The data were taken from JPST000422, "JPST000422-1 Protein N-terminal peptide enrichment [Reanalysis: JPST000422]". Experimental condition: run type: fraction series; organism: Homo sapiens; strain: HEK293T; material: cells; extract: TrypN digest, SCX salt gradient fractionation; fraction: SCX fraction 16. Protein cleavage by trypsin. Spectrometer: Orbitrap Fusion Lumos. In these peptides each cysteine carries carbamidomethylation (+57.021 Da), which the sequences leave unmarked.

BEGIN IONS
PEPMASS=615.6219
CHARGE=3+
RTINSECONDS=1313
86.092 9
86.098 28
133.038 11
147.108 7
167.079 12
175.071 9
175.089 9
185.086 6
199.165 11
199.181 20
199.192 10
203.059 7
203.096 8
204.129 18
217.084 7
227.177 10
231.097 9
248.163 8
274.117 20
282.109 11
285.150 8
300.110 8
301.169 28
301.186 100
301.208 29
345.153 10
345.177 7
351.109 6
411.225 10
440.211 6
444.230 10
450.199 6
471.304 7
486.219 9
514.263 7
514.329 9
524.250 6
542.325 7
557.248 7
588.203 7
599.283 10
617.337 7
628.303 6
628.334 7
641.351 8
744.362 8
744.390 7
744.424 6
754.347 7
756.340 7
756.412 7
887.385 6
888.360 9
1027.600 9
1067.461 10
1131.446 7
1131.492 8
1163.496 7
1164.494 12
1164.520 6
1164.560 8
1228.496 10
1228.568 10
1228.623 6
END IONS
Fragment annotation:
m/z 86.098: immonium L/I
m/z 147.108: y1
m/z 199.181: a2
m/z 227.177: b2
m/z 248.163: y2
m/z 411.225: y3
m/z 557.248: y9-H2O^2
m/z 599.283: b5-H2O
m/z 756.340: y6
m/z 887.385: y7
m/z 1067.461: y9-CH4SO
m/z 1131.492: y9
m/z 1164.520: y10-CH4SO
m/z 1228.496: y10
First choice: LLTECPPM(+15.99)MDTEYTK
Confidence: fairly confident
Other contenders: LLTECPPMM(+15.99)DTEYTK, doubtful
PTMs: oxidation on M8; Elemental formula: C78H125N17O28S3; Matched intensity: 21%; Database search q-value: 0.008